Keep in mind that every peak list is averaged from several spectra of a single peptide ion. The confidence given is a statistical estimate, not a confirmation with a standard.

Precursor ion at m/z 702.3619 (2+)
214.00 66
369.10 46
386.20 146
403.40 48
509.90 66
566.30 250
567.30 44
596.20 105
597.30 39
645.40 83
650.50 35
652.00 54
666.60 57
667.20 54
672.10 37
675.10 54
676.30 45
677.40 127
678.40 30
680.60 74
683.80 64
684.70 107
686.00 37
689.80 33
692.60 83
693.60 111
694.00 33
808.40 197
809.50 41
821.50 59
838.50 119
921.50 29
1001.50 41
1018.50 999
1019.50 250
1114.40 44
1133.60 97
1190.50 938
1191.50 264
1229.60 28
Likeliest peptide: NVGDPILEYIDR
Probability correct: 99%
Elemental formula: C62H98N16O21
Calculated mass: 1402.7092 Da
Intensity explained: 83%
Source protein: Septum-promoting GTP-binding protein 1 (spg1, P87027)
Protein positions: 187-198
Organism: Schizosaccharomyces pombe
Stretches of unproven order: L7-E8
Labelled peaks: 403.40 [y3] | 566.30 [y4] | 808.40 [y6] | 921.50 [y7] | 1018.50 [y8] | 509.90 [y8(2+)] | 1133.60 [y9] | 1190.50 [y10] | 645.40 [y11(2+)] | 214.00 [b2] | 386.20 [b4] | 596.20 [b6] | 838.50 [b8] | 1114.40 [b10] | 1229.60 [b11] | 677.40 [y5-H2O] | 369.10 [b4-NH3] | 821.50 [b8-NH3] | 693.60 [prec-H2O(2+)] | 597.30 [b6 M+1] | 809.50 [y6 M+1] | 1019.50 [y8 M+1] | 1191.50 [y10 M+1]

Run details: Biological source: Schizosaccharomyces pombe. The experiment used CID for fragmentation. Fragment m/z values are accurate only to about 0.5.